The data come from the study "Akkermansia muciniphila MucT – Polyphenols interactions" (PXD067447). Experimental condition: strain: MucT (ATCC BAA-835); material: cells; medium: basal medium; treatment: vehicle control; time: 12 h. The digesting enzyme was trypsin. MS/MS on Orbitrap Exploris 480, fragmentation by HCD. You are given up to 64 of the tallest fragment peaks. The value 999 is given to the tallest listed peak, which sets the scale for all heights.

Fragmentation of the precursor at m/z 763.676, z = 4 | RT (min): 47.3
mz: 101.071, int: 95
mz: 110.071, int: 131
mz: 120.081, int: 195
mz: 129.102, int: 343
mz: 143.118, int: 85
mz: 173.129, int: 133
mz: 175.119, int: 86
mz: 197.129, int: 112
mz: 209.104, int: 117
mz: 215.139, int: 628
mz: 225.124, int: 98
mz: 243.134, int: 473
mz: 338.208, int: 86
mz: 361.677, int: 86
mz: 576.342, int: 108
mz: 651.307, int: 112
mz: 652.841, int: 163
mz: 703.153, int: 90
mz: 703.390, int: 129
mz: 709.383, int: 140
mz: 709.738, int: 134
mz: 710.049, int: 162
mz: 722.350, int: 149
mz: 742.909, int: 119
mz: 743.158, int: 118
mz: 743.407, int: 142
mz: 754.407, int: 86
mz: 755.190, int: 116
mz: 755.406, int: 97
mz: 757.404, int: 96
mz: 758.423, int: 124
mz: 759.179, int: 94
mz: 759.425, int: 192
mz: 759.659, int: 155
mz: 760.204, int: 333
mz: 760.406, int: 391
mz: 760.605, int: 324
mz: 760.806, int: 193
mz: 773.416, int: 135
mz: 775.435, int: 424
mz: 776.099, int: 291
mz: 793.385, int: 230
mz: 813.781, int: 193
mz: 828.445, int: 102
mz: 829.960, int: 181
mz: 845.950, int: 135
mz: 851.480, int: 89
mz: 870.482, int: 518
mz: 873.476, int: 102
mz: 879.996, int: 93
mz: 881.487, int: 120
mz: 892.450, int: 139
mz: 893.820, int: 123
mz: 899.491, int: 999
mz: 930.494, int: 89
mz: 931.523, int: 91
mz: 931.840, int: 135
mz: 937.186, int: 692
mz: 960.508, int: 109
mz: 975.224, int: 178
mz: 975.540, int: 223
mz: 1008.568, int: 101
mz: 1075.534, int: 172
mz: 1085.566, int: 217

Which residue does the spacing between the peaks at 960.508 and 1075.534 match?
The peaks are 115.026 apart, matching aspartate (D) with residue mass 115.027.

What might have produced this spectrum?
ELLSGLDPERALVLQLTKDMANGGKNLR
Estimated confidence: confident
Also possible: -

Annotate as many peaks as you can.
175.12 = y1 +R, 758.42 = y7, 960.51 = y9 +MA, 1075.53 = y10 +D, 652.84 = y12^2 +TK, 709.38 = y13^2 +L, 773.42 = y14^2 +Q, 829.96 = y15^2 +L, 775.44 = y21^3, 813.78 = y22^3 +D, 851.48 = y23^3 +L, 870.48 = y24^3 +G, 899.49 = y25^3 +S, 937.19 = y26^3 +L, 243.13 = b2 +EL, 225.12 = b2-H2O, 338.21 = b3-H2O, 215.14 = a2, 759.18 = precursor-H2O^4, 759.43 = precursor-NH3^4, 101.07 = Imm-Q